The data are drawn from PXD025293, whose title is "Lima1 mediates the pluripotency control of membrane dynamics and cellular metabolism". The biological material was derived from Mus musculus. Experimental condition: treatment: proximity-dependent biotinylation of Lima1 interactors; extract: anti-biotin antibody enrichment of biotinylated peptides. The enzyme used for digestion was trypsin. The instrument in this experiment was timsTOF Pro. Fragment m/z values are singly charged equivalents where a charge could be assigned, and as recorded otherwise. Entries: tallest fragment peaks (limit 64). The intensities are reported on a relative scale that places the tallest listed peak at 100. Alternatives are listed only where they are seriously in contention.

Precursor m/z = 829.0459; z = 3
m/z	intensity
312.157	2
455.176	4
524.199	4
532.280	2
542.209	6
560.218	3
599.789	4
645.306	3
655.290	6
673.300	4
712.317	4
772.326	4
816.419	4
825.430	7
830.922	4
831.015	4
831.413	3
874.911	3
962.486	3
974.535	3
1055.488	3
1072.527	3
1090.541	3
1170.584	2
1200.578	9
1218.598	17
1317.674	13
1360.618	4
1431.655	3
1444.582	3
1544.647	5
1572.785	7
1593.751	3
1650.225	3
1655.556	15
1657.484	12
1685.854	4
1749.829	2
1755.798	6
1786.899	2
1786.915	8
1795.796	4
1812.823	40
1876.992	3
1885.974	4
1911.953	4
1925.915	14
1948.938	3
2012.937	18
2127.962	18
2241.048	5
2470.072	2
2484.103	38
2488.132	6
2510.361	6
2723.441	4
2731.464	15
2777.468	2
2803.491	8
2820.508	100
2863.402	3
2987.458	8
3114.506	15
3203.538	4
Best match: EDLDSLGVLVC[Carbamidomethyl]YM[Oxidation]HNHNHSTK (high, 90%)
Precursor mass error: -0.1 ppm | Intensity explained: 28% | Bonds covered: 8 of 20 | Protein match: Acyl-coenzyme A thioesterase 9, mitochondrial (Acot9, Q9R0X4) | Position in protein: 117-137 | Specificity: one end was not made by the enzyme
Ions assigned: 1812.823 -> y(15)+, 2127.962 -> y(18)+, 2012.937 -> y(17)+, 1925.915 -> y(16)+, 1755.798 -> y(14)+, 542.209 -> b(5)-H2O+, 655.290 -> b(6)-H2O+, 2241.048 -> y(19)+, 1795.796 -> y(15)-NH3+, 772.326 -> y(12)++, 712.317 -> b(7)-H2O+, 673.300 -> b(6)+, 455.176 -> b(4)-H2O+, 1055.488 -> y(18)-H2O++, 1444.582 -> y(11)+, 1948.938 -> y(17)-CH4SO+, 560.218 -> b(5)+, 645.306 -> a(6)+